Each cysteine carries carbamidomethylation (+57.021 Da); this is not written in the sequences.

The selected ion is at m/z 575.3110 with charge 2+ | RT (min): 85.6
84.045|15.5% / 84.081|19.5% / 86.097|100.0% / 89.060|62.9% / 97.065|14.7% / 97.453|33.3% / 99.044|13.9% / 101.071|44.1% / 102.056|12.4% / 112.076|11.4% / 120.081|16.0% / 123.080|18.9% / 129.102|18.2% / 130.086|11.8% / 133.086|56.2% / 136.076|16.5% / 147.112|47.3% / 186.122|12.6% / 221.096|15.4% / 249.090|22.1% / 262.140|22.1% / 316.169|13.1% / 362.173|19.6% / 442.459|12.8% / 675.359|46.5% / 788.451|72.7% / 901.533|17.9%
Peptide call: M[+15.9949]TILNSLVDK - 0.99
Chemical formula: C49H88N12O17S
Error: -3.2 ppm
Backbone bonds with an ion: 5 of 9
Protein's organism: Chlamydomonas reinhardtii
Matched peaks: K-NH3 immonium (84.081) | L/I immonium (86.097) | y(1)-H2O (129.102) | y(1)-NH3 (130.086) | y(1) (147.112) | a(2) (221.096) | b(2) (249.090) | y(2) (262.140) | b(3) (362.173) | y(6) (675.359) | y(7) (788.451) | y(8) (901.533)

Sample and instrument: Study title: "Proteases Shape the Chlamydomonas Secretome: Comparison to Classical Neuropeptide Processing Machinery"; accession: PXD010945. The sample was sourced from Chlamydomonas reinhardtii. Sample conditions: material: soluble secretome of mating gametes; extract: SDS-PAGE gel slice, tryptic digest. The proteins had been digested by trypsin. Spectra were acquired on Orbitrap Fusion.